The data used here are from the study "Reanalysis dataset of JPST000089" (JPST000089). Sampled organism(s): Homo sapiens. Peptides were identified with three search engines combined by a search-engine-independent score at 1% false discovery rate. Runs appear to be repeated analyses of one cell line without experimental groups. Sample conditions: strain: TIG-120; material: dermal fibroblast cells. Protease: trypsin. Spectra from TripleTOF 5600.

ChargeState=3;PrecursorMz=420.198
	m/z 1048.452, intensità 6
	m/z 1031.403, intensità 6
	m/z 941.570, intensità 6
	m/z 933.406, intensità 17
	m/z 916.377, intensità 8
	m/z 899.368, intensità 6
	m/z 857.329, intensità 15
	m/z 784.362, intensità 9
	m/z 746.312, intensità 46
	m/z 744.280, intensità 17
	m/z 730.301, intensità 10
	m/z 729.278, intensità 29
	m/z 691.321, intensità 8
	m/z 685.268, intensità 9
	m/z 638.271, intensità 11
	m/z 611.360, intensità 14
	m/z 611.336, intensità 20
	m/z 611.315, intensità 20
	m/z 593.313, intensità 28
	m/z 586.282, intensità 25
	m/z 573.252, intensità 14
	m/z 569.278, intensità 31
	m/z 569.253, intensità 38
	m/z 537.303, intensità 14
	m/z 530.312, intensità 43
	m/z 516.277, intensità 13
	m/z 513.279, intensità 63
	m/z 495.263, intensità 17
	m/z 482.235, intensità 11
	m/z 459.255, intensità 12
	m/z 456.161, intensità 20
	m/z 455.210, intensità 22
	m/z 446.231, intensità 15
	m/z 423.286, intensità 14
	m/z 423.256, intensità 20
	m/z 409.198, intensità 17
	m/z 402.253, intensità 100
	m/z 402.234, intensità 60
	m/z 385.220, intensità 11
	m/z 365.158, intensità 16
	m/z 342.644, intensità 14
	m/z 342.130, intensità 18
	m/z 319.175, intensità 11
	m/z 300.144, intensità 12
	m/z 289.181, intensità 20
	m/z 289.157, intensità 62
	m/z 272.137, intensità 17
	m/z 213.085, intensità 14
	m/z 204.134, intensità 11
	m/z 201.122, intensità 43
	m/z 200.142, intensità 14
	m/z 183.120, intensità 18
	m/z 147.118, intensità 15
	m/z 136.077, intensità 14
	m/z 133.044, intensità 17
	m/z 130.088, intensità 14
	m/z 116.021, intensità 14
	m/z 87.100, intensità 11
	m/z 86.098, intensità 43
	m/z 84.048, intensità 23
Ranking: {"IPDENC(+57.02)QINR": "firm, 99%"}
Formula: C50H83N17O19S
Calculated monoisotopic mass: 1257.5772 Da
Explained intensity: 40%
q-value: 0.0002
From protein: Transmembrane glycoprotein NMB (GPNMB, Q14956)
Protein positions: 364-373
Organism: Homo sapiens
Neutral mass: 1257.572 Da
Identified fragments:
86.10,L/I immonium
272.14,y2-17
289.16,y2
342.13,int(PDE)
385.22,y3-17
402.25,y3
455.21,b4
513.28,y4-17
530.31,y4
569.25,b5
573.25,y9^2
729.28,b6
857.33,b7
916.38,y7-17
933.41,y7
1031.40,y8-17
1048.45,y8